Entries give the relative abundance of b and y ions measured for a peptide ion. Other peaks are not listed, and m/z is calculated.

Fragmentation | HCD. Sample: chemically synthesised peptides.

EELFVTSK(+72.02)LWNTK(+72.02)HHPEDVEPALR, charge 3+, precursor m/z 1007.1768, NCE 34
[175.119,79] [y1] / [259.092,162] [b2] / [288.203,4] [y2] / [359.240,3] [y3] / [372.177,114] [b3]
[456.293,109] [y4] / [513.267,7] [y9++] / [519.245,36] [b4] / [581.796,8] [y10++] / [585.336,20] [y5]
[618.313,9] [b5] / [650.326,15] [y11++] / [684.404,71] [y6] / [719.361,5] [b6] / [750.384,13] [y12++]
[799.431,22] [y7] / [800.908,21] [y13++] / [857.929,37] [y14++] / [928.473,12] [y8] / [929.473,6] [b14++]
[950.969,82] [y15++] / [1007.511,1000] [y16++] / [1025.526,288] [y9] / [1107.569,33] [y17++] / [1151.085,59] [y18++]
[1162.585,119] [y10] / [1201.609,132] [y19++] / [1251.143,58] [y20++] / [1282.619,4] [b20++] / [1299.644,62] [y11]
[1324.677,24] [y21++] / [1381.219,5] [y22++] / [1499.760,19] [y12] / [1600.808,10] [y13] / [1714.851,14] [y14]
[1900.930,7] [y15]

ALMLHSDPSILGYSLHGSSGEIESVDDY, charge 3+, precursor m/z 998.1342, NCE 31
[182.081,799] [y1] / [185.128,245] [b2] / [297.108,407] [y2] / [316.169,643] [b3] / [412.135,228] [y3]
[533.273,29] [b10++] / [566.312,348] [b5] / [598.235,22] [y5] / [618.326,183] [b12++] / [727.278,25] [y6]
[754.331,33] [y14++] / [768.371,1000] [b7] / [840.362,20] [y7] / [868.445,28] [b16++] / [940.472,202] [b18++]
[952.456,34] [b9] / [983.988,73] [b19++] / [1012.499,239] [b20++] / [1020.973,36] [y19++] / [1065.540,445] [b10]
[1077.020,575] [b21++] / [1133.562,63] [b22++] / [1178.624,88] [b11] / [1198.083,459] [b23++] / [1235.645,38] [b12]
[1241.600,153] [b24++] / [1598.825,142] [b15]

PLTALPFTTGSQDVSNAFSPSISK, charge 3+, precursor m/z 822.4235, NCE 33
[147.113,212] [y1] / [211.144,299] [b2] / [234.145,371] [y2] / [312.192,301] [b3] / [347.229,137] [y3]
[383.229,783] [b4] / [434.261,80] [y4] / [496.313,715] [b5] / [531.314,1000] [y5] / [593.366,82] [b6]
[618.346,585] [y6] / [740.434,122] [b7] / [765.414,692] [y7] / [836.451,305] [y8] / [841.482,77] [b8]
[942.529,77] [b9] / [950.494,311] [y9] / [1037.526,901] [y10] / [1136.595,129] [y11] / [1184.605,99] [y23++]
[1251.622,188] [y12] / [1329.668,184] [b13] / [1428.737,46] [b14] / [1624.781,50] [y16]